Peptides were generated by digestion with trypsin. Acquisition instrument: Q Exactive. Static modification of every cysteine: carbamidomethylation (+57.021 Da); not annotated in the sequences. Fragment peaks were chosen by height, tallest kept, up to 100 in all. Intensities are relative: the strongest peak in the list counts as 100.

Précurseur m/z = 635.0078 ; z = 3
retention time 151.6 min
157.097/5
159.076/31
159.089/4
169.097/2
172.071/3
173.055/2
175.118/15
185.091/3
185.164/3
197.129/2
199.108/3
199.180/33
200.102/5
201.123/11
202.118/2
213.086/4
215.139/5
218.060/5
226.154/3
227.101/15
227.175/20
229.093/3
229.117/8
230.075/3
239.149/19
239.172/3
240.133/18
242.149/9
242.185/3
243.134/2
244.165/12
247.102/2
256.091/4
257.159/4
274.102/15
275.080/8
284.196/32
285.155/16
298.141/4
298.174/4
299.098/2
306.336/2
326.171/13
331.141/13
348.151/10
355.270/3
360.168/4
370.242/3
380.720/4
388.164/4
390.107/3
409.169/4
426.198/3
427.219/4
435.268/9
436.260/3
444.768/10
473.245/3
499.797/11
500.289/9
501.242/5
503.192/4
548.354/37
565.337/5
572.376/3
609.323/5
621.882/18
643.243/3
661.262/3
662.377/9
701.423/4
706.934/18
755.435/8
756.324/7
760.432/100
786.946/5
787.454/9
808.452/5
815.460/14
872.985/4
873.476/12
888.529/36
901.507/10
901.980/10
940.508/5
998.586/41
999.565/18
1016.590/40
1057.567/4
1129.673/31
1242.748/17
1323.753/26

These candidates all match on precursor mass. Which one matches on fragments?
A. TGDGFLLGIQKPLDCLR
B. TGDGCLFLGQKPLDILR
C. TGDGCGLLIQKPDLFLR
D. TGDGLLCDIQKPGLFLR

Result: C, TGDGCGLLIQKPDLFLR. Counting the matched b and y ions gives 7 for A, 7 for B, 19 for C and 8 for D.

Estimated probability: 99%
Peak assignments: 175.118 [y1]; 435.268 [y3]; 548.354 [y4]; 760.432 [y6]; 380.720 [y6^2]; 888.529 [y7]; 444.768 [y7^2]; 1016.590 [y8]; 1129.673 [y9]; 565.337 [y9^2]; 1242.748 [y10]; 621.882 [y10^2]; 706.934 [y12^2]; 786.946 [y13^2]; 815.460 [y14^2]; 872.985 [y15^2]; 159.076 [b2]; 274.102 [b3]; 661.262 [b7]; 436.260 [y7-NH3^2]; 998.586 [y8-H2O]; 999.565 [y8-NH3]; 499.797 [y8-H2O^2]; 500.289 [y8-NH3^2]; 256.091 [b3-H2O]; 643.243 [b7-H2O]; 756.324 [b8-H2O]; 173.055 [int(GD)]; 185.091 [int(PD-CO)]; 201.123 [int(DL-CO)]; 213.086 [int(PD)]; 218.060 [int(GC)]; 226.154 [int(KP)]; 229.117 [int(DL)]; 230.075 [int(GDG)]; 242.149 [int(IQ)]; 257.159 [int(QK)]; 275.080 [int(GCG)]; 326.171 [int(PDL)]; 331.141 [int(CGL)]; 370.242 [int(IQK)]; 388.164 [int(GCGL)]; 390.107 [int(GDGC)]
Probably co-isolated: LLGVQAPEVPSLESLKPK/3 at m/z 635.71, with 227.175 [b2]; 244.165 [y2]; 284.196 [b3]; 572.376 [y5]; 701.423 [y6]; 808.452 [b8]; 1323.753 [y12]